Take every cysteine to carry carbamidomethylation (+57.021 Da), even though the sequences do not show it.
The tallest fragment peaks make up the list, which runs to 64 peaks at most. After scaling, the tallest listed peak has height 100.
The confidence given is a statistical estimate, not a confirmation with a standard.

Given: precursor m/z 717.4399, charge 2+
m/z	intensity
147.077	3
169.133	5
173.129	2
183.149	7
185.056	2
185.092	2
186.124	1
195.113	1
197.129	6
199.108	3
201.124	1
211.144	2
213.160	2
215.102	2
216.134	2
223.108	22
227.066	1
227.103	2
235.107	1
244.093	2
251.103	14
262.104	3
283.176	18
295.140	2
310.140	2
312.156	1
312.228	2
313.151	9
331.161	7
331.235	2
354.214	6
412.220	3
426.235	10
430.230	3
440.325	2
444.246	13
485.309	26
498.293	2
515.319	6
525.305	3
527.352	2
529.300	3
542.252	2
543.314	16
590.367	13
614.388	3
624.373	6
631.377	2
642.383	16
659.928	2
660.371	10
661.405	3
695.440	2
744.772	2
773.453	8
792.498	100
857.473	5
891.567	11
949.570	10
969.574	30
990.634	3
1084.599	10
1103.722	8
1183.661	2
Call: DSKIVVPPLPGKAL
Confidence in the match: very strong
Alternatives: n/a
Modified residues: none
Monoisotopic mass: 1432.8654 Da
Matched intensity: 68%
Taxon: Mus musculus
Explained peaks: {"169.133": "int(VP-CO)", "183.149": "int(PL-CO)", "185.056": "b2-H2O", "186.124": "int(GK)", "195.113": "int(PP)", "197.129": "int(VP)", "211.144": "int(PL)", "213.160": "int(IV)", "216.134": "int(SK)", "283.176": "int(PGK)", "312.228": "int(IVV)", "313.151": "b3-H2O", "331.161": "b3", "331.235": "y3", "354.214": "int(PGKA)", "426.235": "b4-H2O", "440.325": "int(KIVV)", "444.246": "b4", "485.309": "y5", "515.319": "a5", "525.305": "b5-H2O", "543.314": "b5", "590.367": "int(PPLPGK)", "614.388": "a6", "624.373": "b6-H2O", "642.383": "b6", "659.928": "y13++", "695.440": "y7", "792.498": "y8", "891.567": "y9", "949.570": "b9", "990.634": "y10", "1103.722": "y11"}

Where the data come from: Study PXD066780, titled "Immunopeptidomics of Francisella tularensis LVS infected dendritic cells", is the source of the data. Sample preparation did not include digestion with a protease. Spectra were acquired on Q Exactive.